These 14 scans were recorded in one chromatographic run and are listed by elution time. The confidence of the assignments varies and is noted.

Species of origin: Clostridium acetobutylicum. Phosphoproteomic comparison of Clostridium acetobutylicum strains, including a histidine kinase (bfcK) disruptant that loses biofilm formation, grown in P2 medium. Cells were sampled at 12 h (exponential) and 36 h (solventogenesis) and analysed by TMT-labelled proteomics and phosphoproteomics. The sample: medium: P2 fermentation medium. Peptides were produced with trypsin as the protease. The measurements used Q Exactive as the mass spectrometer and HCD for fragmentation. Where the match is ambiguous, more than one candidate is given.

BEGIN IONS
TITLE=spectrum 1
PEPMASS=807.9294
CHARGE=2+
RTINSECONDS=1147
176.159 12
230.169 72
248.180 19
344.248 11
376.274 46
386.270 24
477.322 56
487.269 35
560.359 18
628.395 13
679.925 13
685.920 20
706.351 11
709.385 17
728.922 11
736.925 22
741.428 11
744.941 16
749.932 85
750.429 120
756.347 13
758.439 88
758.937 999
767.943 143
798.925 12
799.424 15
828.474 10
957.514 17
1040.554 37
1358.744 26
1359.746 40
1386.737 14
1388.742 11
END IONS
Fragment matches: y1+ +K[TMT6plex] at 376.274, y2+ +T at 477.322, b1+ +[TMT6plex]-R at 386.270, b3+ +LE at 628.395, b5+ +AE at 828.474, b6+ +E at 957.514, y3-H3PO4+ at 560.359, b7-H3PO4+ at 1040.554, precursor-H3PO4++ at 758.937, precursor-H2O++ at 798.925, cleaved tag at 230.169, precursor-H2O++ 13C at 799.424
Best candidate: [TMT6plex]-RLEAEET[Phospho]TK[TMT6plex]
Posterior probability: 99%
Error: +0.7 ppm
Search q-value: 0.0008
Protein's organism: Clostridium acetobutylicum

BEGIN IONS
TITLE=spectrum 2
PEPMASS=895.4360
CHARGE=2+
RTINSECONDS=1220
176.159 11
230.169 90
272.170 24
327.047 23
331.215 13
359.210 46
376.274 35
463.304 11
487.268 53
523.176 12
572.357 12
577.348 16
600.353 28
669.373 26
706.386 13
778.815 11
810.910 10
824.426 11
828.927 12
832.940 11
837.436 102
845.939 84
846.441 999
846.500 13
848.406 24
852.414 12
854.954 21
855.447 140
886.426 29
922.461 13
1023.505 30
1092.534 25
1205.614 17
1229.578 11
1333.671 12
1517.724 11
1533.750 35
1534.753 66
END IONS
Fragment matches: y1+ +K[TMT6plex] at 376.274, y2+ +S at 463.304, y3+ +N at 577.348, y4+ +E at 706.386, y6+ +SE at 922.461, y7+ +T at 1023.505, b1+ +[TMT6plex]-E at 359.210, b2+ +Q at 487.268, b3+ +L at 600.353, y8-H3PO4+ at 1092.534, y9-H3PO4+ at 1205.614, y10-H3PO4+ at 1333.671, b4-H3PO4+ at 669.373, b9-H3PO4+ at 1229.578, a1+ at 331.215, a3+ at 572.357, precursor-H3PO4++ at 846.441, precursor-H2O++ at 886.426, cleaved tag at 230.169
Best candidate: [TMT6plex]-EQLS[Phospho]TSEENSK[TMT6plex]
Posterior probability: 95%
Error: +1.5 ppm
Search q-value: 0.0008
Protein's organism: Bos taurus

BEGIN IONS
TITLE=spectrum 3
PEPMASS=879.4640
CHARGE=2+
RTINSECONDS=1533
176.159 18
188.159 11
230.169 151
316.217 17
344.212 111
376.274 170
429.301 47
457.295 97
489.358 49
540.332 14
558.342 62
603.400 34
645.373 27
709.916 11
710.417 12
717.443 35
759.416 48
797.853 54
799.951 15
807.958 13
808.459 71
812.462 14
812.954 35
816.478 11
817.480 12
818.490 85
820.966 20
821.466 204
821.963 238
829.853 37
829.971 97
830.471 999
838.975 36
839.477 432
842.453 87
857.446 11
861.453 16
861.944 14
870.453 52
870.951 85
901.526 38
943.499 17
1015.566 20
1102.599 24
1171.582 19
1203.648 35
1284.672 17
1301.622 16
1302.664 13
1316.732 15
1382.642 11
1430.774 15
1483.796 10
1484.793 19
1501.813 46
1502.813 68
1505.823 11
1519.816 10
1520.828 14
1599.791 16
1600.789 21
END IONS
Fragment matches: y1+ +K[TMT6plex] at 376.274, y2+ +I at 489.358, y3+ +N at 603.400, y4+ +N at 717.443, y5+ +T at 818.490, y9+ at 1301.622, b1+ +[TMT6plex]-N at 344.212, b2+ +I at 457.295, b3+ +T at 558.342, b4+ +S at 645.373, b5+ +N at 759.416, b10+ at 1382.642, y6-H3PO4+ at 901.526, y7-H3PO4+ at 1015.566, y8-H3PO4+ at 1102.599, y9-H3PO4+ at 1203.648, y10-H3PO4+ at 1316.732, b3-H2O+ at 540.332, b6-H3PO4+ at 842.453, b7-H3PO4+ at 943.499, b9-H3PO4+ at 1171.582, b10-H3PO4+ at 1284.672, a1+ at 316.217, a2+ at 429.301, precursor-H3PO4++ at 830.471, precursor-H2O++ at 870.453, precursor-NH3++ at 870.951, cleaved tag at 230.169
Best candidate: [TMT6plex]-NITSNT[Phospho]TNNIK[TMT6plex]
Posterior probability: 98%
Error: +0.5 ppm
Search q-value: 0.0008
Protein's organism: Clostridium acetobutylicum

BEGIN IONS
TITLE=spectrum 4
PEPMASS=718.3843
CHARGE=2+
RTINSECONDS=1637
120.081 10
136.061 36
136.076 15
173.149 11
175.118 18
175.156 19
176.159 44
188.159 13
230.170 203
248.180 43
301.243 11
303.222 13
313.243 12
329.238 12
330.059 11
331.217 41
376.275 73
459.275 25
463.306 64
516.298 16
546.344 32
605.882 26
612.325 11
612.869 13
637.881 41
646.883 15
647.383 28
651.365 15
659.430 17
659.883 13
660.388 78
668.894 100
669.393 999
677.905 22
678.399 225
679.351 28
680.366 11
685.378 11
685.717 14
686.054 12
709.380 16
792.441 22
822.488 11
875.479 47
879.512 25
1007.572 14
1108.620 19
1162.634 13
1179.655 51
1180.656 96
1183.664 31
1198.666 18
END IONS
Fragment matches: y1+ +K[TMT6plex] at 376.275, y2+ +S at 463.306, b1+ +[TMT6plex]-T at 331.217, b2+ +Q at 459.275, b3+ +G at 516.298, b5+ +YL at 792.441, y3-H3PO4+ at 546.344, y4-H3PO4+ at 659.430, y5-H3PO4+ at 822.488, y6-H3PO4+ at 879.512, y7-H3PO4+ at 1007.572, b6-H3PO4+ at 875.479, a1+ at 303.222, precursor-H3PO4++ at 669.393, precursor-H2O++ at 709.380, Y immonium at 136.076, cleaved tag at 230.170
Best candidate: [TMT6plex]-TQGYLT[Phospho]SK[TMT6plex]
Posterior probability: 99%
Error: +1.0 ppm
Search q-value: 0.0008
Protein's organism: Clostridium acetobutylicum

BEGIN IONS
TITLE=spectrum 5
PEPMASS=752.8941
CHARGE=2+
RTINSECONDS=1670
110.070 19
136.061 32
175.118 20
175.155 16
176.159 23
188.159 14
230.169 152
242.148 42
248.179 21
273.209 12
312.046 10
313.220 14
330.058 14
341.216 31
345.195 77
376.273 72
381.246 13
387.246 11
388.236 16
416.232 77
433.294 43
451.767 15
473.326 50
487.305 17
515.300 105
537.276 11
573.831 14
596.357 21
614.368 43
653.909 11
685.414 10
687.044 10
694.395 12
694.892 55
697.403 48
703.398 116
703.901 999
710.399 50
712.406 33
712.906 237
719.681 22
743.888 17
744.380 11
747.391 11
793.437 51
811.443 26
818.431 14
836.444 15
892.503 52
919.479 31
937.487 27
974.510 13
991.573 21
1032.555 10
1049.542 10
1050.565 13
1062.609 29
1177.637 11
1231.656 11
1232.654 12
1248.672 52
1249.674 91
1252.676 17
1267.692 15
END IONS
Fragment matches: y1+ +K[TMT6plex] at 376.273, y2+ +G at 433.294, y3+ +Y at 596.357, y4+ +N at 710.399, b1+ +[TMT6plex]-D at 345.195, b2+ +A at 416.232, b3+ +V at 515.300, b4+ +V at 614.368, y5-H3PO4+ at 793.437, y6-H3PO4+ at 892.503, y7-H3PO4+ at 991.573, y8-H3PO4+ at 1062.609, b5-H3PO4+ at 697.403, b6-H3PO4+ at 811.443, b7-H3PO4+ at 974.510, a2+ at 388.236, a3+ at 487.305, precursor-H3PO4++ at 703.901, precursor-H2O++ at 743.888, precursor-NH3++ at 744.380, cleaved tag at 230.169
Best candidate: [TMT6plex]-DAVVT[Phospho]NYGK[TMT6plex]
Posterior probability: 99%
Error: -0.2 ppm
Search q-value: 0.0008
Protein's organism: Clostridium acetobutylicum

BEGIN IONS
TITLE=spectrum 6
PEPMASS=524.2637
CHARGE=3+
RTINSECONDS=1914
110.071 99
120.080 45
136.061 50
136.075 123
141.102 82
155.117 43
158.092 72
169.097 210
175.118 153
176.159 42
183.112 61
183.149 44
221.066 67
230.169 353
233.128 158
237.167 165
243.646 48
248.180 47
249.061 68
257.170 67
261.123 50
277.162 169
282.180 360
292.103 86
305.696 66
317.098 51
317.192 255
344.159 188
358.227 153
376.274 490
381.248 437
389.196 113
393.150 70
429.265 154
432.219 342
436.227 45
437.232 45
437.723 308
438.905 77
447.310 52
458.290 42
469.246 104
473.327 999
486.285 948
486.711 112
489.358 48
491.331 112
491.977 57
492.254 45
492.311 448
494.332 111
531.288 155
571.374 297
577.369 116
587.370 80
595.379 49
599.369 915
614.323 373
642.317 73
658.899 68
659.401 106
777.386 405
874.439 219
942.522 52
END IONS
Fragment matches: y1+ +R at 175.118, y3+ +AA at 317.192, y4+ +D at 432.219, y5+ +V at 531.288, y8++ +PYT[Phospho] at 486.711, b1+ +[TMT6plex]-Q at 358.227, b2+ +A at 429.265, b3+ +G at 486.285, b4+ +L at 599.369, y1-NH3+ at 158.092, y6-H3PO4+ at 614.323, y7-H3PO4+ at 777.386, y7-H3PO4++ at 389.196, y8-H3PO4+ at 874.439, y8-H3PO4++ at 437.723, b7-H3PO4+ at 942.522, a3+ at 458.290, a4+ at 571.374, int(PY-CO) at 233.128, int(PY) at 261.123, Y immonium at 136.075, cleaved tag at 230.169
Best candidate: [TMT6plex]-QAGLPYT[Phospho]VDAAR
Posterior probability: 99%
Error: -4.0 ppm
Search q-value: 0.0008
Protein's organism: Clostridium acetobutylicum

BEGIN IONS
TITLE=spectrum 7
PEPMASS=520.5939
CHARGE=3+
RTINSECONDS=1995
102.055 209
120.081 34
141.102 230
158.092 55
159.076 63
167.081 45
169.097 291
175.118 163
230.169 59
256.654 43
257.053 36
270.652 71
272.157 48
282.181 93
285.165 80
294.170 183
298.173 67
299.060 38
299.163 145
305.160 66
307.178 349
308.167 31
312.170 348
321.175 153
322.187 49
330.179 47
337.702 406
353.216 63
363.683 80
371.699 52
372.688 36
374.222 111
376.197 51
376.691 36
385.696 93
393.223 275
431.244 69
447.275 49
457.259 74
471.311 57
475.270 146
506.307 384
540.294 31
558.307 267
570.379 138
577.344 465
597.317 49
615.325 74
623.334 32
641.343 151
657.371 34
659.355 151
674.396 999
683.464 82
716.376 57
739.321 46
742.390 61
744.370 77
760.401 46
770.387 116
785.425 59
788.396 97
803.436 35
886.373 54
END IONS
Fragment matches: y1+ +R at 175.118, y2+ +F at 322.187, y3+ +A at 393.223, y4+ +I at 506.307, y5+ +A at 577.344, y6+ +P at 674.396, y6++ at 337.702, y7+ +E at 803.436, b2+ +[TMT6plex]-SG at 374.222, b3+ +T at 475.270, b6+ +T[Phospho]TE at 886.373, y1-NH3+ at 158.092, y2-NH3+ at 305.160, y3-NH3+ at 376.197, y6-NH3+ at 657.371, y7-H2O+ at 785.425, b3-H2O+ at 457.259, b4-H3PO4+ at 558.307, b5-H3PO4+ at 659.355, b5-H2O+ at 739.321, b6-H3PO4+ at 788.396, a3+ at 447.275, int(PA-CO) at 141.102, int(GT) at 159.076, int(PA) at 169.097, int(PAI) at 282.181, int(PAIA) at 353.216, E immonium at 102.055, F immonium at 120.081, cleaved tag at 230.169
Best candidate: [TMT6plex]-SGTT[Phospho]TEPAIAFR
Posterior probability: 70%
Not ruled out: [TMT6plex]-SGTTT[Phospho]EPAIAFR 20%; [TMT6plex]-SGT[Phospho]TTEPAIAFR 5%
Positional isomers that this scan does not fully resolve.
Protein's organism: Clostridium acetobutylicum

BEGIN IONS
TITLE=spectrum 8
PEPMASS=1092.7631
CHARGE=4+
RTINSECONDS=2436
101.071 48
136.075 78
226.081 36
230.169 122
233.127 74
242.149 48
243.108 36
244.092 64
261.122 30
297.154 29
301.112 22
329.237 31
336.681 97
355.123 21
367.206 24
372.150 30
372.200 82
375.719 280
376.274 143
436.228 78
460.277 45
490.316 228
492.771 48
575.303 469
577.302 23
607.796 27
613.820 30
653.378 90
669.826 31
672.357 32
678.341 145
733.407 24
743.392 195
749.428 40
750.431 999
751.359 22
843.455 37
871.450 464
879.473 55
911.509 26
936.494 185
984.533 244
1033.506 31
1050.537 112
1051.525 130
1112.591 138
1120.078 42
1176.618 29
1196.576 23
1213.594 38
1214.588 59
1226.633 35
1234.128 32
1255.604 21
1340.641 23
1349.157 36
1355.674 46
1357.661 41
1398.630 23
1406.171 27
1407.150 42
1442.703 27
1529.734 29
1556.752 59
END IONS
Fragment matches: y1+ +K[TMT6plex] at 376.274, y2+ +N at 490.316, y3+ +Y at 653.378, y4+ +P at 750.431, y4++ at 375.719, y5+ +E at 879.473, y6+ +G at 936.494, y7+ +N at 1050.537, y8+ +Y at 1213.594, b1+ +[TMT6plex]-V at 329.237, b2+ +M at 460.277, b3+ +D at 575.303, b4+ +P at 672.357, b5+ +A at 743.392, b6+ +Q at 871.450, b7+ +I at 984.533, b8+ +Q at 1112.591, b9+ +N at 1226.633, b10+ +E at 1355.674, b11+ +S at 1442.703, b12+ +N at 1556.752, b16++ at 1120.078, b17++ +L at 1176.618, b18++ +D at 1234.128, b21++ +NDD at 1406.171, y4-NH3+ at 733.407, y4-NH3++ at 367.206, y7-NH3+ at 1033.506, y8-NH3+ at 1196.576, a6+ at 843.455, int(NE-H2O) at 226.081, int(PY-CO) at 233.127, int(QI) at 242.149, int(QN) at 243.108, int(NE) at 244.092, int(PY) at 261.122, int(PAQ) at 297.154, int(NGE) at 301.112, int(QNE) at 372.150, int(PNNK[TMT6plex]LD) at 911.509, Q immonium at 101.071, Y immonium at 136.075, cleaved tag at 230.169
Best candidate: [TMT6plex]-VMDPAQIQNESNPNNK[TMT6plex]LDNDDTY[Phospho]YNGEPYNK[TMT6plex]
Posterior probability: 55%
Not ruled out: [TMT6plex]-VMDPAQIQNESNPNNK[TMT6plex]LDNDDT[Phospho]YYNGEPYNK[TMT6plex] 45%
Positional isomers that this scan does not fully resolve.
Protein's organism: Clostridium acetobutylicum

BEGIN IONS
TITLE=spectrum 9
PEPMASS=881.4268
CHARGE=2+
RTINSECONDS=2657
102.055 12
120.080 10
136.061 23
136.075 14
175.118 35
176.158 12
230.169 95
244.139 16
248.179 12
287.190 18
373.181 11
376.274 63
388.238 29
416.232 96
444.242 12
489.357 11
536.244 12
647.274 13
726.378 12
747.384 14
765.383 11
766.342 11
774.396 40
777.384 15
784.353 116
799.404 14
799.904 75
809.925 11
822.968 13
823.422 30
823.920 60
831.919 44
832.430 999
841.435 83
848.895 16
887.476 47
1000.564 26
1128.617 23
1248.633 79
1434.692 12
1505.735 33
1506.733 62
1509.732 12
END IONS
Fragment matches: y1+ +R at 175.118, b1+ +[TMT6plex]-G at 287.190, b2+ +E at 416.232, b5+ +PFN at 774.396, b6+ +I at 887.476, b7+ +I at 1000.564, b8+ +Q at 1128.617, y2-H3PO4+ at 244.139, y3-H3PO4+ at 373.181, y4-H3PO4+ at 536.244, y6-H3PO4+ at 777.384, y10-H3PO4+ at 1248.633, a2+ at 388.238, precursor-H3PO4++ at 832.430, E immonium at 102.055, F immonium at 120.080, Y immonium at 136.075, cleaved tag at 230.169
Best candidate: [TMT6plex]-GEPFNIIQYES[Phospho]R
Posterior probability: 99%
Error: +3.0 ppm
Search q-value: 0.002
Protein's organism: Clostridium acetobutylicum

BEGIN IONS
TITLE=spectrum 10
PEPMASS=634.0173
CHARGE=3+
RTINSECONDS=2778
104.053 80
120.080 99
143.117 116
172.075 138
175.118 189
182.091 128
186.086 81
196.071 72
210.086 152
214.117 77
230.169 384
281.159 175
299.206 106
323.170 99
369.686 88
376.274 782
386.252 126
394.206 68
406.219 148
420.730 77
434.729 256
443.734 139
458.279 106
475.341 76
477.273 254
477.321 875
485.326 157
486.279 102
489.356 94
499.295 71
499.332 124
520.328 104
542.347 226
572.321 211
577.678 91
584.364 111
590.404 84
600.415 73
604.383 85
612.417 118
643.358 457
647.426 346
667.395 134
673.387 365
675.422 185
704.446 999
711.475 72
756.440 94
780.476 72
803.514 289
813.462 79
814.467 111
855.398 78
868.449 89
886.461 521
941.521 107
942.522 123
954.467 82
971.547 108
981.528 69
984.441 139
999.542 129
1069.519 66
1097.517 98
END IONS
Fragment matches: y1+ +K[TMT6plex] at 376.274, y2+ +T at 477.321, y3+ +I at 590.404, y4+ +G at 647.426, y5+ +G at 704.446, y6+ +V at 803.514, b3+ +[TMT6plex]-GVV at 485.326, b4+ +G at 542.347, b5+ +M at 673.387, b8+ +SS[Phospho]G at 984.441, b9+ +I at 1097.517, b8-H3PO4+ at 886.461, b9-H3PO4+ at 999.542, a9+ at 1069.519, int(VGG) at 214.117, M immonium at 104.053, cleaved tag at 230.169
Best candidate: [TMT6plex]-GVVGMSS[Phospho]GIVGGITK[TMT6plex]
Posterior probability: 60%
Not ruled out: [TMT6plex]-GVVGMS[Phospho]SGIVGGITK[TMT6plex] 35%
Positional isomers that this scan does not fully resolve.
Protein's organism: Clostridium acetobutylicum

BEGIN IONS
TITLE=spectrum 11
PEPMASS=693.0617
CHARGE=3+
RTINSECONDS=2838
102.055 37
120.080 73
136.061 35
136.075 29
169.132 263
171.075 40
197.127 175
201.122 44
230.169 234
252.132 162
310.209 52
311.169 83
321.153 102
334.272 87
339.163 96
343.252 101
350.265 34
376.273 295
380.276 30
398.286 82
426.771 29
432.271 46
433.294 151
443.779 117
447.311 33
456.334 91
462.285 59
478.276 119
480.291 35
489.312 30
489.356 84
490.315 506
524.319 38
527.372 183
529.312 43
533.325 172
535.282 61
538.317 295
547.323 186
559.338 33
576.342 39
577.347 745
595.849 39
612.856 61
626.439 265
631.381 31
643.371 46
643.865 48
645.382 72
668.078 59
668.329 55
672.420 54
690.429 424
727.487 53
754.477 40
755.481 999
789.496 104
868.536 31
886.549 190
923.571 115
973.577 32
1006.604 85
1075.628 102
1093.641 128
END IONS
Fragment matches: y1+ +K[TMT6plex] at 376.273, y2+ +G at 433.294, y3+ +G at 490.315, y4+ +S at 577.347, y5+ +L at 690.429, y6+ +V at 789.496, y7+ +P at 886.549, y7++ at 443.779, y8+ +S at 973.577, b1+ +[TMT6plex]-I at 343.252, b2+ +I at 456.334, b3+ +A at 527.372, b4+ +V at 626.439, b5+ +E at 755.481, b7+ +PA at 923.571, y4-H2O+ at 559.338, y5-H2O+ at 672.420, y7-H2O+ at 868.536, y11-H3PO4++ at 612.856, b8-H3PO4+ at 1006.604, b9-H3PO4+ at 1093.641, a5+ at 727.487, int(PV-CO) at 169.132, int(PV) at 197.127, int(LS) at 201.122, int(PVL) at 310.209, E immonium at 102.055, cleaved tag at 230.169
Best candidate: [TMT6plex]-IIAVEPAT[Phospho]SPVLSGGK[TMT6plex]
Posterior probability: 65%
Not ruled out: [TMT6plex]-IIAVEPATS[Phospho]PVLSGGK[TMT6plex] 30%
Positional isomers that this scan does not fully resolve.
Protein's organism: Clostridium acetobutylicum

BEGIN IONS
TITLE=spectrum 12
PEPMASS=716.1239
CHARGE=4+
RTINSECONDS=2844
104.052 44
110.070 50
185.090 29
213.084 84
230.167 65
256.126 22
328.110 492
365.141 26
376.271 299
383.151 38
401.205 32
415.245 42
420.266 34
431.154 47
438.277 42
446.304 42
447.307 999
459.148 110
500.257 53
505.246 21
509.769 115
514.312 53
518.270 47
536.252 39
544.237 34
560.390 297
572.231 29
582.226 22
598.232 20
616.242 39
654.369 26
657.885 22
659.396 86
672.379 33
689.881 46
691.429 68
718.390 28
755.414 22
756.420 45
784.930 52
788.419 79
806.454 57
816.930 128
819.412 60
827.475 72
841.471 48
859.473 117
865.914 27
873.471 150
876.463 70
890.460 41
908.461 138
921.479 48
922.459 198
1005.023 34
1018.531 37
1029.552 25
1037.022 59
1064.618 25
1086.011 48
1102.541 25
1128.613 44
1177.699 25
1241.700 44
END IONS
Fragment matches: y1+ +K[TMT6plex] at 376.271, y2+ +A at 447.307, y3+ +I at 560.390, y4+ +M at 691.429, y5+ +D at 806.454, y6+ +D at 921.479, y7+ +P at 1018.531, y7++ at 509.769, b2+ +[TMT6plex]-NA at 415.245, b3+ +V at 514.312, b5+ +GT at 672.379, b6+ +M[Oxidation] at 819.412, b8+ +PL at 1029.552, b9+ +V at 1128.613, b10+ +L at 1241.700, b11++ +H at 689.881, b12++ +G at 718.390, b15++ +GT[Phospho]G at 865.914, b16++ +I at 922.459, b19++ +PDD at 1086.011, b5-H2O+ at 654.369, b6-CH4SO+ at 755.414, b9-CH4SO+ at 1064.618, b10-CH4SO+ at 1177.699, b14-H3PO4++ at 788.419, b15-H3PO4++ at 816.930, b16-H3PO4++ at 873.471, b19-H3PO4++ at 1037.022, b20-H3PO4++ at 1102.541, int(PD-CO) at 185.090, int(PD) at 213.084, int(PDD) at 328.110, int(PDDM) at 459.148, int(PDDMI) at 572.231, M immonium at 104.052, H immonium at 110.070, cleaved tag at 230.167
Best candidate: [TMT6plex]-NAVGTM[Oxidation]PLVLHGGT[Phospho]GIPDDMIAK[TMT6plex]
Posterior probability: 99%
Error: +1.1 ppm
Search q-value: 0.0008
Protein's organism: Clostridium acetobutylicum

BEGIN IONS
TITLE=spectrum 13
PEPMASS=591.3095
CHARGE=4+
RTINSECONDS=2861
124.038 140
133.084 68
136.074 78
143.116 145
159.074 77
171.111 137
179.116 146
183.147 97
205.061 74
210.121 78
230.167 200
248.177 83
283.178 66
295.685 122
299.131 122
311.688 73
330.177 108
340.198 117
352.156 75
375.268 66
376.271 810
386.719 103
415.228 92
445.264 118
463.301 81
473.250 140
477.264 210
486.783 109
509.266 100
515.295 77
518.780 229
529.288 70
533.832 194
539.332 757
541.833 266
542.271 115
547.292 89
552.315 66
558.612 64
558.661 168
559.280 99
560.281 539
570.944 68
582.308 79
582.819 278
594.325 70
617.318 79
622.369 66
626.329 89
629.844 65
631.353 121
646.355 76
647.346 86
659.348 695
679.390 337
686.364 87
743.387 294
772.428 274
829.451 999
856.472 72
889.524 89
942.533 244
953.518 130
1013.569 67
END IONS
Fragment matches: y1+ +K[TMT6plex] at 376.271, y2+ +Y at 539.332, y3+ +M[Oxidation] at 686.364, y4+ +G at 743.387, y5+ +L at 856.472, y6+ +P at 953.518, y6++ at 477.264, b2+ +[TMT6plex]-EN at 473.250, b3+ +S at 560.281, b4+ +V at 659.348, b5+ +L at 772.428, b6+ +G at 829.451, b7+ +L at 942.533, b8+ +A at 1013.569, y3-CH4SO+ at 622.369, y4-CH4SO+ at 679.390, y6-CH4SO+ at 889.524, y6-CH4SO++ at 445.264, y7-H3PO4++ at 518.780, y8-H3PO4++ at 547.292, y10-H3PO4++ at 626.329, b3-H2O+ at 542.271, a4+ at 631.353, int(LG-CO) at 143.116, int(TG) at 159.074, int(LG) at 171.111, int(GM[Oxidation]) at 205.061, Y immonium at 136.074, cleaved tag at 230.167
Best candidate: [TMT6plex]-ENSVLGLATGGT[Phospho]PLGM[Oxidation]YK[TMT6plex]
Posterior probability: 98%
Error: +1.4 ppm
Protein's organism: Clostridium acetobutylicum

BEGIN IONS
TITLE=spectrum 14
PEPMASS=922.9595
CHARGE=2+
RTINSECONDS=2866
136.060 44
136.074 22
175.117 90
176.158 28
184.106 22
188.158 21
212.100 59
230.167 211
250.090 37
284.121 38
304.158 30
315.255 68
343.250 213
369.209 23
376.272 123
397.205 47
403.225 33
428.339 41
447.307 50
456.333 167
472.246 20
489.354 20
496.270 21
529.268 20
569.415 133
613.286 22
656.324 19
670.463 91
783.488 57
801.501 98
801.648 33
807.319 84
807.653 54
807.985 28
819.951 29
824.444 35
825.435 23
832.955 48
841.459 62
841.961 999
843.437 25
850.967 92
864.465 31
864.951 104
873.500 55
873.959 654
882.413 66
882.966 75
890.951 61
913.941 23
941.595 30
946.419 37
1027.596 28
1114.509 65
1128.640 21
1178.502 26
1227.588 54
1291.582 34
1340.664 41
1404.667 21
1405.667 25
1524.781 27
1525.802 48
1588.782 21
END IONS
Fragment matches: y1+ +R at 175.117, y2+ +E at 304.158, y3+ +V at 403.225, b1+ +[TMT6plex]-L at 343.250, b2+ +I at 456.333, b3+ +L at 569.415, b4+ +T at 670.463, b5+ +M at 801.501, b7+ +PE at 1027.596, b8+ +T at 1128.640, y4-H3PO4+ at 472.246, y8-H3PO4+ at 946.419, y10-H3PO4+ at 1178.502, y11-H3PO4+ at 1291.582, y12-H3PO4+ at 1404.667, b5-H2O+ at 783.488, a1+ at 315.255, a2+ at 428.339, precursor-H3PO4++ at 873.959, precursor-CH4SO++ at 890.951, precursor-H2O++ at 913.941, cleaved tag at 230.167, y12-H3PO4+ 13C at 1405.667
Best candidate: [TMT6plex]-LILTMPETM[Oxidation]S[Phospho]VER
Posterior probability: 98%
Error: +0.9 ppm
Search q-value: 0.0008
Protein's organism: Clostridium acetobutylicum